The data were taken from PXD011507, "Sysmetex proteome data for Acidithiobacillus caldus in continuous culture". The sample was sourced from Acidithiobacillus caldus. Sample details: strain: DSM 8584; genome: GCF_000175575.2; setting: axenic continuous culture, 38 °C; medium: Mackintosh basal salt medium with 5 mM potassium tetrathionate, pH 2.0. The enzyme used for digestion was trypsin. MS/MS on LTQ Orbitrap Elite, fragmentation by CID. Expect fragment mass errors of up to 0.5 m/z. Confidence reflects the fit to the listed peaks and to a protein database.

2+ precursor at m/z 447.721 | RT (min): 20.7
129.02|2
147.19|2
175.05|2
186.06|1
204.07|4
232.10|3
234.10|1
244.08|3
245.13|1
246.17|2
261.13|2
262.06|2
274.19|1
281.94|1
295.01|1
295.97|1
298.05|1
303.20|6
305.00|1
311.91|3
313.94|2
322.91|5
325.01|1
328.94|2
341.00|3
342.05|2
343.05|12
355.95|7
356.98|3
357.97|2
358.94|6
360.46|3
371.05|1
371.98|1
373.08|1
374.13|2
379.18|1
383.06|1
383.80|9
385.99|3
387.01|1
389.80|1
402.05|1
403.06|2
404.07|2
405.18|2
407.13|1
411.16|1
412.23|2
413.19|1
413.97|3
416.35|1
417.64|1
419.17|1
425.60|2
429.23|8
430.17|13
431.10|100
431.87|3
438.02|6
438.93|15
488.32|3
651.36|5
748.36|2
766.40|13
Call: GADYNAGVK [99%]
Modifications: none; Formula: C38H59N11O14; Matched intensity: 18%; Backbone bonds with an ion: 5 of 8; Measured neutral mass: 893.427 Da; Order taken from the database: G1-A2, N5-A6, G7-V8
Peak assignments:
mz,ion
147.19,y1
303.20,y3
488.32,y5
651.36,y6
766.40,y7
383.80,y7^2
244.08,b3
438.93,p-H2O^2